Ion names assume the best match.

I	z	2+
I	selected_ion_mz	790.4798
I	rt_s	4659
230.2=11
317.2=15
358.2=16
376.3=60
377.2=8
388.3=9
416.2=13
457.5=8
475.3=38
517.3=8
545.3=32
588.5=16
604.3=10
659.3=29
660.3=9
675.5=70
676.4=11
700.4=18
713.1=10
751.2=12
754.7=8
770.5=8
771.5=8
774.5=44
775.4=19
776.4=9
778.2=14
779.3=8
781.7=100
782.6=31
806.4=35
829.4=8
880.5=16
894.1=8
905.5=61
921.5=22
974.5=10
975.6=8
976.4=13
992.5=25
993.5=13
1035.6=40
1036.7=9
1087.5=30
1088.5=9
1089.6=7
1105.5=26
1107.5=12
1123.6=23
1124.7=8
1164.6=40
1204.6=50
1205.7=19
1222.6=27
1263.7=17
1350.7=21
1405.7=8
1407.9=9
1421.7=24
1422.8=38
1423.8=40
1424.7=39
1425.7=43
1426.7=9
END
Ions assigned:
781.7  p-H2O(2+)
675.5  y4
905.5  b6
376.3  y1
1204.6  b9
774.5  y5
1164.6  y8
1035.6  y7
475.3  y2
806.4  b5
545.3  b3
1087.5  b8-H2O
659.3  b4
1105.5  b8
992.5  b7
921.5  y6
775.4  y5 13C
1205.7  b9 13C
1263.7  y9
358.2  y1-H2O
588.5  y3
317.2  b1
993.5  b7 13C
416.2  b2
676.4  y4 13C
974.5  b7-H2O
1036.7  y7 13C
660.3  b4 13C
388.3  a2
377.2  y1 13C
457.5  y2-H2O
517.3  a3
Candidates, best first:
* (+229.16)-SVENFVSLVK(+229.16) (99%)
Theoretical neutral mass: 1578.9387 Da
Mass error: +4.0 ppm
Backbone bonds with an ion: 9 of 9
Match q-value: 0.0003
Source protein: Dedicator of cytokinesis protein 2 (Dock2, Q8C3J5)
Species: Mus musculus

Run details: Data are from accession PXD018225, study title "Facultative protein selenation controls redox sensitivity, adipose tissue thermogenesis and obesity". The sample was sourced from Mus musculus. The sample was digested using trypsin. Setup: LTQ Orbitrap Velos, CID. Fragments were measured at unit resolution, so match them within 0.5 m/z.